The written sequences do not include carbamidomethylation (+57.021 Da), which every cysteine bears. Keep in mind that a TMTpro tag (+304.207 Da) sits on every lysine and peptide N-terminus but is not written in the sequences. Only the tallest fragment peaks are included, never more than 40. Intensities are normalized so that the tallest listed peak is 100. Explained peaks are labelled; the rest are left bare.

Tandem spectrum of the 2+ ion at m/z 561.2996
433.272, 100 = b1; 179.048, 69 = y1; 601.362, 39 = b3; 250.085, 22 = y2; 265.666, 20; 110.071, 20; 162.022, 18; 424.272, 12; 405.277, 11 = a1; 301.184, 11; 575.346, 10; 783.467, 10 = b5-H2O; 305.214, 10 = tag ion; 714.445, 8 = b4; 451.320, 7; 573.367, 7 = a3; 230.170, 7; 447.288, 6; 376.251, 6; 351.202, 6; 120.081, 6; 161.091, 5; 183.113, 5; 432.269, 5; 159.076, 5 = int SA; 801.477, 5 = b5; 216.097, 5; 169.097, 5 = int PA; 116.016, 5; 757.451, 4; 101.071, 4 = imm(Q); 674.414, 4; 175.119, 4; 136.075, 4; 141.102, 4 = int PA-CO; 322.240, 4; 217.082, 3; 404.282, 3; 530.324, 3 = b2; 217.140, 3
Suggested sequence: QPALSAAC [very high, 99%]
Molecular formula: C41[13C]7H81N11[15N]2O15S | Calculated mass: 1120.5871 Da | Precursor error: -2.2 ppm | Intensity explained: 62% | Bonds covered: 7 of 7 | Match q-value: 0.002 | Protein: Acylamino-acid-releasing enzyme (APEH, P13798) | Residues: 23-30 | Species: Homo sapiens | Observed mass: 1120.585 Da

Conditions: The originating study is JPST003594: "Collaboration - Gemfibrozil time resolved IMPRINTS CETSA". The sample was sourced from Homo sapiens. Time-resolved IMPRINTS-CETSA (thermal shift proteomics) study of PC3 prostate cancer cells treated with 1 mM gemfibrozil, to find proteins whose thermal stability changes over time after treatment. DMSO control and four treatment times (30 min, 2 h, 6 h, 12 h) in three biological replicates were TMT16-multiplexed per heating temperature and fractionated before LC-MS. Recorded for this sample: strain: PC3; fraction: 5. Protein digestion was performed with trypsin. Acquired on Q Exactive with HCD.